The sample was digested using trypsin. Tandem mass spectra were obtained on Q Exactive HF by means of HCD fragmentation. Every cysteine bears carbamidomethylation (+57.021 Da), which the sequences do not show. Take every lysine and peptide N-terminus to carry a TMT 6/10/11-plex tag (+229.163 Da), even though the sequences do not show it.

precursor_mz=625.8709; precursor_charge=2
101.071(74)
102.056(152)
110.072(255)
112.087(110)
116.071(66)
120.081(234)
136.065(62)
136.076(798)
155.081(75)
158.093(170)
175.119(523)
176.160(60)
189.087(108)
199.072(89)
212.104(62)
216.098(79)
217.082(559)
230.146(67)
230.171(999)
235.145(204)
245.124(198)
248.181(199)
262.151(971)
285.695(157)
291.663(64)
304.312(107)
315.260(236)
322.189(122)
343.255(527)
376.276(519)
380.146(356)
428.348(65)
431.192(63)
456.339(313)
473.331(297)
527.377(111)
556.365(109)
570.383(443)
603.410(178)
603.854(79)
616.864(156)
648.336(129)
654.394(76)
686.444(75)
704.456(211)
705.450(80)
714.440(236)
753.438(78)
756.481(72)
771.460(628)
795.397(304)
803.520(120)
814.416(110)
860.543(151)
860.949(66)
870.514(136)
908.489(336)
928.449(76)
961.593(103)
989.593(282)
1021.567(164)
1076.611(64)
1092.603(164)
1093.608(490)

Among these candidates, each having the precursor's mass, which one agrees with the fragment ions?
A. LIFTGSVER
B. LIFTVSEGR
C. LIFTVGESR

C - LIFTVGESR.

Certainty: 99%
Peaks accounted for:
  230.171 whole tag
  262.151 y2+
  343.255 b1+
  175.119 y1+
  908.489 y8+
  456.339 b2+
  795.397 y7+
  989.593 b7+
  315.260 a1+
  120.081 immonium F
  704.456 b4+
  245.124 y2-NH3+
  603.410 b3+
  158.093 y1-NH3+
  616.864 p-H2O++
  102.056 immonium E
  860.543 b6+
  648.336 y6+
  803.520 b5+
  112.087 immonium R-NH3
  961.593 a7+
  216.098 y4-NH3++
  686.444 b4-H2O+
  428.348 a2+
  1076.611 b8+
  431.192 y4-NH3+